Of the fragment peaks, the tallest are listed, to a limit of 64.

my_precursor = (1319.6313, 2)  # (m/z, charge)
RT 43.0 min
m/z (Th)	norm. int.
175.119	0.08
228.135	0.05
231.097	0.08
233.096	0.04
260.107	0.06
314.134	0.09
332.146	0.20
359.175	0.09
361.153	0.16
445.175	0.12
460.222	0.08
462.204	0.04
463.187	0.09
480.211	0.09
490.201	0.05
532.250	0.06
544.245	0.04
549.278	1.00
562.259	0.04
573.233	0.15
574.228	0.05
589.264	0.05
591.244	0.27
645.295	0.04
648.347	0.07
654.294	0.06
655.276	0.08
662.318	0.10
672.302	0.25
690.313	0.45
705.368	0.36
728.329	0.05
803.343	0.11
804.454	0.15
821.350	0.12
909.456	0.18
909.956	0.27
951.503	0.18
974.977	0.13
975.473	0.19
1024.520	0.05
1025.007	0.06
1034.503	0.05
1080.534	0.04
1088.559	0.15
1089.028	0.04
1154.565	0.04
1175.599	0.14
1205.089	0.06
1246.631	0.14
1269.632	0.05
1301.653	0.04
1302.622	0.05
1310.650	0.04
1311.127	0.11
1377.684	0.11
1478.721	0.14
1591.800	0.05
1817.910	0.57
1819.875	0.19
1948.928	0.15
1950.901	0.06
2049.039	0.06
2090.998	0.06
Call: TETMQVMPELTMASHFVGVPYNR
Confidence in the match: very high, 99%
Mods: none
Calculated monoisotopic mass: 2637.2390 Da
Mass error: +3.4 ppm
Explained intensity: 81%
Cleavages seen: 17 of 22
From protein: TonB-dependent receptor (Amuc_1684, B2UM58)
Residues: 41-63
Protein's organism: Akkermansia muciniphila
Precursor neutral mass: 2637.248 Da
Residues the ladder does not order: T1-E2, P8-E9, F16-V17, P20-N22
Annotation:
y1 175.12
y4 549.28
y5 648.35
y6 705.37
y8 951.50
y9 1088.56
y10 1175.60
y11 1246.63
y12 1377.68
y13 1478.72
y14 1591.80
y16 1817.91
y16++ 909.46
y17 1948.93
y17++ 974.98
y18++ 1024.52
b2 231.10
b3 332.15
b4 463.19
b5 591.24
b6 690.31
b7 821.35
y4-NH3 532.25
b3-H2O 314.13
b4-H2O 445.18
b5-H2O 573.23
b6-H2O 672.30
b7-H2O 803.34
a6 662.32
precursor-NH3++ 1311.13
int QV 228.14
int TM 233.10
int MQ 260.11
int MQV 359.18
int TMQ 361.15
int TMQV 460.22
y16++ iso1 909.96
y17++ iso1 975.47

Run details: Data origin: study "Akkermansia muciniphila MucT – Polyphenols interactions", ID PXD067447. The sample material stems from Akkermansia muciniphila ATCC BAA-835. The protease here was trypsin. Measured on Orbitrap Exploris 480 (HCD).